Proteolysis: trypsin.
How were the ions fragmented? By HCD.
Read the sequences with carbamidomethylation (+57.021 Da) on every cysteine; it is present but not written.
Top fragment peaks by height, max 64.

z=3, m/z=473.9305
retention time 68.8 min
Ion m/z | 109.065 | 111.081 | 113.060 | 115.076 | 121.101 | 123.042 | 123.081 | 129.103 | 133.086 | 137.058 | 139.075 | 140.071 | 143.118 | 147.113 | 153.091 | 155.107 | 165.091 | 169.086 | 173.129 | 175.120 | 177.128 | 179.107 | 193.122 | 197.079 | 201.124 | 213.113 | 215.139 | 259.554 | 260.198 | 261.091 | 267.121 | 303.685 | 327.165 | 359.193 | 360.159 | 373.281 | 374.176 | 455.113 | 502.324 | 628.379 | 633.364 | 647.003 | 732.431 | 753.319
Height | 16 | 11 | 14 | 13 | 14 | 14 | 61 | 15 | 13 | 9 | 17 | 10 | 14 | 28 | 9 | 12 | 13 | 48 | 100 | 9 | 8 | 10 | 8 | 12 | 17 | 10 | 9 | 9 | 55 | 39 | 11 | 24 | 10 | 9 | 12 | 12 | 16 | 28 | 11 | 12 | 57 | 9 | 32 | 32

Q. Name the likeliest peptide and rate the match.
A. SLSGLTEVMEILK (prob. 99%)

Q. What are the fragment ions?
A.
| m/z | ion |
|---|---|
| 129.103 | y1-H2O |
| 147.113 | y1 |
| 173.129 | a2 |
| 201.124 | b2 |
| 260.198 | y2 |
| 327.165 | b4-H2O |
| 359.193 | internal SGLT |
| 360.159 | internal EVM |
| 373.281 | y3 |
| 374.176 | internal MEI |
| 502.324 | y4 |
| 633.364 | y5 |
| 732.431 | y6 |

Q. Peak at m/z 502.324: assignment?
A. Assignment for m/z 502.324: y4, i.e. the last 4 residues (EILK), charge 1+.

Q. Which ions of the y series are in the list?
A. y1, y2, y3, y4, y5 and y6.

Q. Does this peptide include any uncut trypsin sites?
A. No.

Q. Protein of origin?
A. Bridge-like lipid transfer protein family member 3A (BLTP3A, Q6BDS2, Homo sapiens), residues 783 to 795.